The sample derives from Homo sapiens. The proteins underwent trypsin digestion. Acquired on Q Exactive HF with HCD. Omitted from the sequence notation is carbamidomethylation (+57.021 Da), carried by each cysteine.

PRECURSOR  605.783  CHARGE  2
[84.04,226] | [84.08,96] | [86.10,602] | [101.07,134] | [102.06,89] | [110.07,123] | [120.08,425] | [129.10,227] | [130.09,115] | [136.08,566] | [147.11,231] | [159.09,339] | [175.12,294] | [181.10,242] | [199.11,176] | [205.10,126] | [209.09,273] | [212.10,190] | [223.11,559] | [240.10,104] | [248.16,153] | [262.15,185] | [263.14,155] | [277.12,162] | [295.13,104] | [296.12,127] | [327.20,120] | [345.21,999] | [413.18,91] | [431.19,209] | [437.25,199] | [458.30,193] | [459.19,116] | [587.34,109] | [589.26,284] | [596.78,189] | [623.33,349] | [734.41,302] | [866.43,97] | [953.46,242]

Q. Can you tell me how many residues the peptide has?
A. 9 residues long.

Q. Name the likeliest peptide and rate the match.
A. QESGWWYVR
Estimated confidence: strong

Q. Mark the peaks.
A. 175.12 y(1) +R | 437.25 y(3) +YV | 623.33 y(4) +W | 866.43 y(6) +GW | 953.46 y(7) +S | 240.10 b(2)-H2O | 101.07 a(1) | 596.78 precursor-H2O^2+ | 84.04 Imm-E-H2O | 102.06 Imm-E | 136.08 Imm-Y | 159.09 Imm-W

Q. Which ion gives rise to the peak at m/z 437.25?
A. The ion at m/z 437.25 is y(3), corresponding to the last 3 residues (YVR), charge 1+.

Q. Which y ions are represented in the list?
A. y1, y3, y4, y6 and y7.